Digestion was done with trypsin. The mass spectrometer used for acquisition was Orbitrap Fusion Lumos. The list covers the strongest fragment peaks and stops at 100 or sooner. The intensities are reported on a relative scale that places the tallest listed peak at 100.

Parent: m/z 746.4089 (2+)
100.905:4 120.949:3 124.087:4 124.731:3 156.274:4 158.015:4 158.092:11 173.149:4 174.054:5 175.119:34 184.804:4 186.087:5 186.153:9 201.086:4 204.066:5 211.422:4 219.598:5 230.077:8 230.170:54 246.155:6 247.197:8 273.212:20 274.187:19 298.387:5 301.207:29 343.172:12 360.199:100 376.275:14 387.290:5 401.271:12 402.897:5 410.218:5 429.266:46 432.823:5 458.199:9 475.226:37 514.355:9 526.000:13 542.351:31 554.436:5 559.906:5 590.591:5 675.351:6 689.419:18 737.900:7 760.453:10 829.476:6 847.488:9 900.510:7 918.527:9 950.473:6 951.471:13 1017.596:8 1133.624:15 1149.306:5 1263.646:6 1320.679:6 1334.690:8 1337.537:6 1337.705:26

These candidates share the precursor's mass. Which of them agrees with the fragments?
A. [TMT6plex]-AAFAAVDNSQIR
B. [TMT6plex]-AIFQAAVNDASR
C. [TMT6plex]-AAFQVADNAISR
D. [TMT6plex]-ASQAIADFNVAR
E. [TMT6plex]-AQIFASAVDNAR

Selected: E, [TMT6plex]-AQIFASAVDNAR. Number of matched b and y ions: 3 for A, 4 for B, 3 for C, 3 for D and 13 for E.

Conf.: almost certain
Ion assignments: y(1)-NH3 158.092, y(1) 175.119, internal-NA 186.087, internal-DN 230.077, whole tag 230.170, y(2) 246.155, a(1) 273.212, b(1) 301.207, y(3)-NH3 343.172, y(3) 360.199, a(2) 401.271, b(2) 429.266, y(4)-NH3 458.199, y(4) 475.226, a(3) 514.355, b(3) 542.351, b(4) 689.419, prec-NH3 2+ 737.900, b(5) 760.453, b(6)-H2O 829.476, b(6) 847.488, b(7)-H2O 900.510, b(7) 918.527, y(9) 950.473, b(8) 1017.596